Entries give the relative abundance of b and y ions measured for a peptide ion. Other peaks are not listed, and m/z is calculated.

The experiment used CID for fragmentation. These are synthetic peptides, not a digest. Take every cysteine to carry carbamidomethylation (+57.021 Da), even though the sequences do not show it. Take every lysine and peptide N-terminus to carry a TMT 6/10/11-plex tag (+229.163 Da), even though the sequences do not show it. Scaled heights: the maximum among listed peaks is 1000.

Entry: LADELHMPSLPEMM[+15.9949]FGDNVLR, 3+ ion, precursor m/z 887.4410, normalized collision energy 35
- mass_to_charge=343.254 | ab=56 | ion=b_1+
- mass_to_charge=414.291 | ab=37 | ion=b_2+
- mass_to_charge=454.756 | ab=74 | ion=b_6++
- mass_to_charge=501.314 | ab=222 | ion=y_4+
- mass_to_charge=520.276 | ab=629 | ion=b_7++
- mass_to_charge=529.318 | ab=333 | ion=b_3+
- mass_to_charge=568.802 | ab=93 | ion=b_8++
- mass_to_charge=612.318 | ab=241 | ion=b_9++
- mass_to_charge=614.278 | ab=19 | ion=y_10++
- mass_to_charge=658.361 | ab=556 | ion=b_4+
- mass_to_charge=662.805 | ab=278 | ion=y_11++
- mass_to_charge=668.860 | ab=296 | ion=b_10++
- mass_to_charge=673.363 | ab=148 | ion=y_6+
- mass_to_charge=717.387 | ab=19 | ion=b_11++
- mass_to_charge=762.863 | ab=37 | ion=y_13++
- mass_to_charge=771.445 | ab=963 | ion=b_5+
- mass_to_charge=781.908 | ab=93 | ion=b_12++
- mass_to_charge=820.431 | ab=185 | ion=y_7+
- mass_to_charge=876.910 | ab=74 | ion=y_15++
- mass_to_charge=908.504 | ab=481 | ion=b_6+
- mass_to_charge=920.946 | ab=74 | ion=b_14++
- mass_to_charge=967.467 | ab=93 | ion=y_8+
- mass_to_charge=994.480 | ab=74 | ion=b_15++
- mass_to_charge=1001.981 | ab=111 | ion=y_17++
- mass_to_charge=1022.991 | ab=37 | ion=b_16++
- mass_to_charge=1039.544 | ab=759 | ion=b_7+
- mass_to_charge=1066.502 | ab=111 | ion=y_18++
- mass_to_charge=1080.504 | ab=222 | ion=b_17++
- mass_to_charge=1098.507 | ab=111 | ion=y_9+
- mass_to_charge=1137.526 | ab=37 | ion=b_18++
- mass_to_charge=1159.534 | ab=19 | ion=y_20++
- mass_to_charge=1187.060 | ab=37 | ion=b_19++
- mass_to_charge=1223.629 | ab=37 | ion=b_9+
- mass_to_charge=1227.550 | ab=56 | ion=y_10+
- mass_to_charge=1243.602 | ab=19 | ion=b_20++
- mass_to_charge=1324.602 | ab=1000 | ion=y_11+
- mass_to_charge=1336.713 | ab=111 | ion=b_10+
- mass_to_charge=1437.687 | ab=56 | ion=y_12+
- mass_to_charge=1524.719 | ab=37 | ion=y_13+
- mass_to_charge=1621.771 | ab=537 | ion=y_14+
- mass_to_charge=1752.812 | ab=37 | ion=y_15+

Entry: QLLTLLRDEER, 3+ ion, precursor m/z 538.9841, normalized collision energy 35
- mass_to_charge=175.119 | ab=150 | ion=y_1+
- mass_to_charge=304.162 | ab=630 | ion=y_2+
- mass_to_charge=358.229 | ab=80 | ion=b_1+
- mass_to_charge=409.212 | ab=10 | ion=y_6++
- mass_to_charge=433.204 | ab=230 | ion=y_3+
- mass_to_charge=465.754 | ab=20 | ion=y_7++
- mass_to_charge=471.313 | ab=150 | ion=b_2+
- mass_to_charge=516.278 | ab=10 | ion=y_8++
- mass_to_charge=548.231 | ab=80 | ion=y_4+
- mass_to_charge=572.820 | ab=30 | ion=y_9++
- mass_to_charge=584.397 | ab=100 | ion=b_3+
- mass_to_charge=591.874 | ab=490 | ion=b_8++
- mass_to_charge=629.362 | ab=80 | ion=y_10++
- mass_to_charge=656.395 | ab=1000 | ion=b_9++
- mass_to_charge=685.445 | ab=140 | ion=b_4+
- mass_to_charge=720.917 | ab=440 | ion=b_10++
- mass_to_charge=798.529 | ab=80 | ion=b_5+
- mass_to_charge=911.613 | ab=30 | ion=b_6+

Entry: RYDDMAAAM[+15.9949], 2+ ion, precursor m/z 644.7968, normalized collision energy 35
- mass_to_charge=237.090 | ab=90 | ion=y_2+
- mass_to_charge=308.127 | ab=50 | ion=y_3+
- mass_to_charge=379.165 | ab=20 | ion=y_4+
- mass_to_charge=386.271 | ab=20 | ion=b_1+
- mass_to_charge=390.198 | ab=230 | ion=b_4++
- mass_to_charge=455.718 | ab=50 | ion=b_5++
- mass_to_charge=491.237 | ab=150 | ion=b_6++
- mass_to_charge=510.205 | ab=130 | ion=y_5+
- mass_to_charge=526.755 | ab=500 | ion=b_7++
- mass_to_charge=549.335 | ab=20 | ion=b_2+
- mass_to_charge=562.274 | ab=1000 | ion=b_8++
- mass_to_charge=625.232 | ab=60 | ion=y_6+
- mass_to_charge=664.362 | ab=300 | ion=b_3+
- mass_to_charge=779.389 | ab=410 | ion=b_4+
- mass_to_charge=910.429 | ab=60 | ion=b_5+
- mass_to_charge=981.466 | ab=100 | ion=b_6+
- mass_to_charge=1052.503 | ab=180 | ion=b_7+
- mass_to_charge=1123.540 | ab=210 | ion=b_8+

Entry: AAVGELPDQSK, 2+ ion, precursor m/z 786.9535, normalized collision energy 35
- mass_to_charge=301.207 | ab=210 | ion=b_1+
- mass_to_charge=372.244 | ab=400 | ion=b_2+
- mass_to_charge=376.276 | ab=140 | ion=y_1+
- mass_to_charge=402.227 | ab=10 | ion=y_5++
- mass_to_charge=463.308 | ab=130 | ion=y_2+
- mass_to_charge=471.313 | ab=370 | ion=b_3+
- mass_to_charge=528.334 | ab=140 | ion=b_4+
- mass_to_charge=591.366 | ab=1000 | ion=y_3+
- mass_to_charge=657.377 | ab=830 | ion=b_5+
- mass_to_charge=706.393 | ab=60 | ion=y_4+
- mass_to_charge=770.461 | ab=740 | ion=b_6+
- mass_to_charge=803.446 | ab=930 | ion=y_5+
- mass_to_charge=867.514 | ab=20 | ion=b_7+
- mass_to_charge=916.530 | ab=370 | ion=y_6+
- mass_to_charge=982.541 | ab=670 | ion=b_8+
- mass_to_charge=1045.573 | ab=80 | ion=y_7+
- mass_to_charge=1102.594 | ab=520 | ion=y_8+
- mass_to_charge=1110.599 | ab=60 | ion=b_9+
- mass_to_charge=1197.631 | ab=50 | ion=b_10+
- mass_to_charge=1201.663 | ab=170 | ion=y_9+
- mass_to_charge=1272.700 | ab=160 | ion=y_10+

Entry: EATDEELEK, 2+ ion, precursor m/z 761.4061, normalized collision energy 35
- mass_to_charge=359.213 | ab=230 | ion=b_1+
- mass_to_charge=376.276 | ab=350 | ion=y_1+
- mass_to_charge=430.250 | ab=170 | ion=b_2+
- mass_to_charge=505.318 | ab=190 | ion=y_2+
- mass_to_charge=531.298 | ab=120 | ion=b_3+
- mass_to_charge=546.785 | ab=20 | ion=y_7++
- mass_to_charge=618.402 | ab=340 | ion=y_3+
- mass_to_charge=646.325 | ab=1000 | ion=b_4+
- mass_to_charge=775.367 | ab=190 | ion=b_5+
- mass_to_charge=876.488 | ab=840 | ion=y_5+
- mass_to_charge=904.410 | ab=300 | ion=b_6+
- mass_to_charge=991.515 | ab=160 | ion=y_6+
- mass_to_charge=1017.494 | ab=150 | ion=b_7+
- mass_to_charge=1092.562 | ab=180 | ion=y_7+
- mass_to_charge=1146.536 | ab=280 | ion=b_8+
- mass_to_charge=1163.599 | ab=280 | ion=y_8+

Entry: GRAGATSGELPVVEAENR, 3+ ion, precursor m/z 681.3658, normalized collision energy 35
- mass_to_charge=289.162 | ab=140 | ion=y_2+
- mass_to_charge=372.222 | ab=10 | ion=b_6++
- mass_to_charge=415.738 | ab=10 | ion=b_7++
- mass_to_charge=418.204 | ab=30 | ion=y_3+
- mass_to_charge=444.248 | ab=40 | ion=b_8++
- mass_to_charge=457.241 | ab=100 | ion=y_8++
- mass_to_charge=489.242 | ab=200 | ion=y_4+
- mass_to_charge=508.770 | ab=1000 | ion=b_9++
- mass_to_charge=514.330 | ab=30 | ion=b_3+
- mass_to_charge=565.312 | ab=520 | ion=b_10++
- mass_to_charge=613.838 | ab=170 | ion=b_11++
- mass_to_charge=618.284 | ab=140 | ion=y_5+
- mass_to_charge=663.372 | ab=210 | ion=b_12++
- mass_to_charge=712.907 | ab=190 | ion=b_13++
- mass_to_charge=717.353 | ab=260 | ion=y_6+
- mass_to_charge=777.428 | ab=260 | ion=b_14++
- mass_to_charge=812.946 | ab=140 | ion=b_15++
- mass_to_charge=816.421 | ab=110 | ion=y_7+
- mass_to_charge=877.468 | ab=390 | ion=b_16++
- mass_to_charge=878.453 | ab=50 | ion=y_17++
- mass_to_charge=887.490 | ab=20 | ion=b_8+
- mass_to_charge=913.474 | ab=690 | ion=y_8+
- mass_to_charge=934.489 | ab=40 | ion=b_17++
- mass_to_charge=1016.532 | ab=160 | ion=b_9+
- mass_to_charge=1026.558 | ab=90 | ion=y_9+
- mass_to_charge=1129.616 | ab=200 | ion=b_10+
- mass_to_charge=1212.622 | ab=10 | ion=y_11+
- mass_to_charge=1325.737 | ab=10 | ion=b_12+

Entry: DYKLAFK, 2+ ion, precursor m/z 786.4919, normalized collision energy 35
- mass_to_charge=345.197 | ab=90 | ion=b_1+
- mass_to_charge=376.276 | ab=120 | ion=y_1+
- mass_to_charge=489.805 | ab=20 | ion=b_4++
- mass_to_charge=508.260 | ab=30 | ion=b_2+
- mass_to_charge=523.344 | ab=150 | ion=y_2+
- mass_to_charge=525.323 | ab=50 | ion=b_5++
- mass_to_charge=532.865 | ab=40 | ion=y_5++
- mass_to_charge=594.381 | ab=150 | ion=y_3+
- mass_to_charge=598.858 | ab=50 | ion=b_6++
- mass_to_charge=614.397 | ab=1000 | ion=y_6++
- mass_to_charge=707.465 | ab=300 | ion=y_4+
- mass_to_charge=865.518 | ab=130 | ion=b_3+
- mass_to_charge=978.602 | ab=110 | ion=b_4+
- mass_to_charge=1049.640 | ab=120 | ion=b_5+
- mass_to_charge=1064.723 | ab=50 | ion=y_5+
- mass_to_charge=1196.708 | ab=100 | ion=b_6+
- mass_to_charge=1227.786 | ab=90 | ion=y_6+

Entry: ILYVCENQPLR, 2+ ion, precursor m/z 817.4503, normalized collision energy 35
- mass_to_charge=314.182 | ab=10 | ion=y_5++
- mass_to_charge=343.254 | ab=520 | ion=b_1+
- mass_to_charge=385.256 | ab=120 | ion=y_3+
- mass_to_charge=456.338 | ab=510 | ion=b_2+
- mass_to_charge=513.314 | ab=30 | ion=y_4+
- mass_to_charge=619.402 | ab=590 | ion=b_3+
- mass_to_charge=627.357 | ab=480 | ion=y_5+
- mass_to_charge=718.470 | ab=450 | ion=b_4+
- mass_to_charge=756.400 | ab=120 | ion=y_6+
- mass_to_charge=878.501 | ab=160 | ion=b_5+
- mass_to_charge=916.431 | ab=550 | ion=y_7+
- mass_to_charge=1007.543 | ab=250 | ion=b_6+
- mass_to_charge=1015.499 | ab=560 | ion=y_8+
- mass_to_charge=1121.586 | ab=130 | ion=b_7+
- mass_to_charge=1178.562 | ab=750 | ion=y_9+
- mass_to_charge=1249.645 | ab=360 | ion=b_8+
- mass_to_charge=1291.646 | ab=1000 | ion=y_10+
- mass_to_charge=1346.698 | ab=20 | ion=b_9+
- mass_to_charge=1459.782 | ab=110 | ion=b_10+

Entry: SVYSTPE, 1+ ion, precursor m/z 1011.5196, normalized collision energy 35
- mass_to_charge=317.202 | ab=30 | ion=b_1+
- mass_to_charge=416.271 | ab=100 | ion=b_2+
- mass_to_charge=579.334 | ab=200 | ion=b_3+
- mass_to_charge=666.366 | ab=290 | ion=b_4+
- mass_to_charge=767.414 | ab=1000 | ion=b_5+

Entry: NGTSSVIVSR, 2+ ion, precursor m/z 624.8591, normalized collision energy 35
- mass_to_charge=175.119 | ab=30 | ion=y_1+
- mass_to_charge=262.151 | ab=70 | ion=y_2+
- mass_to_charge=344.213 | ab=430 | ion=b_1+
- mass_to_charge=361.219 | ab=100 | ion=y_3+
- mass_to_charge=374.222 | ab=20 | ion=y_7++
- mass_to_charge=401.235 | ab=130 | ion=b_2+
- mass_to_charge=474.303 | ab=170 | ion=y_4+
- mass_to_charge=502.282 | ab=140 | ion=b_3+
- mass_to_charge=573.372 | ab=100 | ion=y_5+
- mass_to_charge=589.314 | ab=110 | ion=b_4+
- mass_to_charge=660.404 | ab=130 | ion=y_6+
- mass_to_charge=676.346 | ab=230 | ion=b_5+
- mass_to_charge=747.436 | ab=270 | ion=y_7+
- mass_to_charge=775.415 | ab=880 | ion=b_6+
- mass_to_charge=848.484 | ab=170 | ion=y_8+
- mass_to_charge=888.499 | ab=1000 | ion=b_7+
- mass_to_charge=905.505 | ab=570 | ion=y_9+
- mass_to_charge=987.567 | ab=490 | ion=b_8+
- mass_to_charge=1074.599 | ab=390 | ion=b_9+

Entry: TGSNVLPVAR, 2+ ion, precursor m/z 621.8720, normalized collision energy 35
- mass_to_charge=175.119 | ab=30 | ion=y_1+
- mass_to_charge=246.156 | ab=20 | ion=y_2+
- mass_to_charge=331.218 | ab=90 | ion=b_1+
- mass_to_charge=345.224 | ab=50 | ion=y_3+
- mass_to_charge=388.239 | ab=50 | ion=b_2+
- mass_to_charge=442.277 | ab=270 | ion=y_4+
- mass_to_charge=475.271 | ab=50 | ion=b_3+
- mass_to_charge=555.361 | ab=110 | ion=y_5+
- mass_to_charge=589.314 | ab=260 | ion=b_4+
- mass_to_charge=654.430 | ab=100 | ion=y_6+
- mass_to_charge=688.383 | ab=520 | ion=b_5+
- mass_to_charge=768.473 | ab=100 | ion=y_7+
- mass_to_charge=801.467 | ab=1000 | ion=b_6+
- mass_to_charge=855.505 | ab=100 | ion=y_8+
- mass_to_charge=898.520 | ab=10 | ion=b_7+
- mass_to_charge=912.526 | ab=340 | ion=y_9+
- mass_to_charge=997.588 | ab=160 | ion=b_8+
- mass_to_charge=1068.625 | ab=290 | ion=b_9+

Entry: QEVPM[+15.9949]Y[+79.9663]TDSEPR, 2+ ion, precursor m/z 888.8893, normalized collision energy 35
- mass_to_charge=272.172 | ab=290 | ion=y_2+
- mass_to_charge=358.229 | ab=170 | ion=b_1+
- mass_to_charge=401.214 | ab=20 | ion=y_3+
- mass_to_charge=487.271 | ab=690 | ion=b_2+
- mass_to_charge=488.246 | ab=770 | ion=y_4+
- mass_to_charge=586.340 | ab=1000 | ion=b_3+
- mass_to_charge=603.273 | ab=30 | ion=y_5+
- mass_to_charge=683.393 | ab=10 | ion=b_4+
- mass_to_charge=704.321 | ab=40 | ion=y_6+
- mass_to_charge=830.428 | ab=170 | ion=b_5+
- mass_to_charge=947.351 | ab=50 | ion=y_7+
- mass_to_charge=1073.458 | ab=30 | ion=b_6+
- mass_to_charge=1094.386 | ab=30 | ion=y_8+
- mass_to_charge=1174.505 | ab=60 | ion=b_7+
- mass_to_charge=1191.439 | ab=750 | ion=y_9+
- mass_to_charge=1289.532 | ab=460 | ion=b_8+
- mass_to_charge=1290.507 | ab=420 | ion=y_10+
- mass_to_charge=1376.564 | ab=10 | ion=b_9+
- mass_to_charge=1419.550 | ab=30 | ion=y_11+
- mass_to_charge=1505.607 | ab=240 | ion=b_10+
- mass_to_charge=1602.660 | ab=10 | ion=b_11+

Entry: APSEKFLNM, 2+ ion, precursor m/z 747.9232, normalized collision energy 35
- mass_to_charge=264.101 | ab=10 | ion=y_2+
- mass_to_charge=301.207 | ab=260 | ion=b_1+
- mass_to_charge=485.292 | ab=20 | ion=b_3+
- mass_to_charge=486.300 | ab=120 | ion=b_5++
- mass_to_charge=559.834 | ab=190 | ion=b_6++
- mass_to_charge=597.823 | ab=150 | ion=y_8++
- mass_to_charge=614.335 | ab=100 | ion=b_4+
- mass_to_charge=616.376 | ab=520 | ion=b_7++
- mass_to_charge=673.398 | ab=1000 | ion=b_8++
- mass_to_charge=881.512 | ab=110 | ion=y_5+
- mass_to_charge=971.593 | ab=10 | ion=b_5+
- mass_to_charge=1010.554 | ab=20 | ion=y_6+
- mass_to_charge=1097.586 | ab=20 | ion=y_7+
- mass_to_charge=1118.661 | ab=10 | ion=b_6+
- mass_to_charge=1194.639 | ab=570 | ion=y_8+